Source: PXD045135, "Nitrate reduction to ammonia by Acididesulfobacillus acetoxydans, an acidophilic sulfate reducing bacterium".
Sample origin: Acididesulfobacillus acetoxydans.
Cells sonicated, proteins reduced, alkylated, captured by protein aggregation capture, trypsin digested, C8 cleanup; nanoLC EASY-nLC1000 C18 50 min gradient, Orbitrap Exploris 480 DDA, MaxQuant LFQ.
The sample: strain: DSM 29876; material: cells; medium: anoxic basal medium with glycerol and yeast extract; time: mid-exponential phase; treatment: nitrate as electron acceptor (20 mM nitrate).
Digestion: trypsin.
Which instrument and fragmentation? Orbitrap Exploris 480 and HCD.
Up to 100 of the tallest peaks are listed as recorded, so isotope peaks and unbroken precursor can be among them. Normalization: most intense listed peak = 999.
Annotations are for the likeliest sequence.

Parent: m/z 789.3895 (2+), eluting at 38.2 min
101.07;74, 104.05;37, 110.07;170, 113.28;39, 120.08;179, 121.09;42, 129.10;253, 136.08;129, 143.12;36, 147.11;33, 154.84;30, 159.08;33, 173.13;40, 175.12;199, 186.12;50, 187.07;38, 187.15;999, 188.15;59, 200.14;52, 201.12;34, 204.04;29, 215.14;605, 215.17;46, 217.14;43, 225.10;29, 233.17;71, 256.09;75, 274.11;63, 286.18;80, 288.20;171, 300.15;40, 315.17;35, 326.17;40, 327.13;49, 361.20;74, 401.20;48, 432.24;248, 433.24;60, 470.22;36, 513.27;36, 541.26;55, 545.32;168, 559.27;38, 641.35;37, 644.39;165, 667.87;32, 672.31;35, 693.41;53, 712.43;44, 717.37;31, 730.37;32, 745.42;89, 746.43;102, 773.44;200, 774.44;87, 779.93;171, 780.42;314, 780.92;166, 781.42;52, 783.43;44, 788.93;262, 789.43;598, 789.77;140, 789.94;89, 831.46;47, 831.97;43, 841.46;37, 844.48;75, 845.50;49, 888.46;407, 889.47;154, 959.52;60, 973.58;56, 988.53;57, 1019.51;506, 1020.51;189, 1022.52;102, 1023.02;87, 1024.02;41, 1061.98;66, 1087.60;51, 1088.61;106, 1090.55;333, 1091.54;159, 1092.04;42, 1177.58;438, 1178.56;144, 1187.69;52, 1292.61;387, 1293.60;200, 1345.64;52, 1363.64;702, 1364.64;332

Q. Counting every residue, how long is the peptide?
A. Peptide length = 14 residues.

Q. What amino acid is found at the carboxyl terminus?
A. Arginine, R.

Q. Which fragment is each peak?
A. y1 (175.12) | y2 (361.20) | y3 (432.24) | y4 (545.32) | y5 (644.39) | y6 (773.44) | y7 (888.46) | y8 (1019.51) | y9 (1090.55) | y10 (1177.58) | y11 (1292.61) | y12 (1363.64) | b2 (215.14) | b3 (286.18) | b4 (401.20) | b6 (559.27) | y12-H2O (1345.64) | b5-H2O (470.22) | b6-H2O (541.26) | b7-H2O (672.31) | a2 (187.15) | int(SA) (159.08) | int(AD) (187.07) | int(ADS-H2O) (256.09) | int(ADS) (274.11) | int(LAD) (300.15) | imm(M) (104.05) | a2 M+1 (188.15) | y3 M+1 (433.24) | y6 M+1 (774.44) | y7 M+1 (889.47) | y8 M+1 (1020.51) | y9 M+1 (1091.54) | y11 M+1 (1293.60) | y12 M+1 (1364.64)

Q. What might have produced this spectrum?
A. {"TLADSAMDEVIAWR": "secure, 99%"}

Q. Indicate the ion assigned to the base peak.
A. The identity of the m/z 187.15 peak is a2: the first 2 residues (TL), charge 1+, minus CO.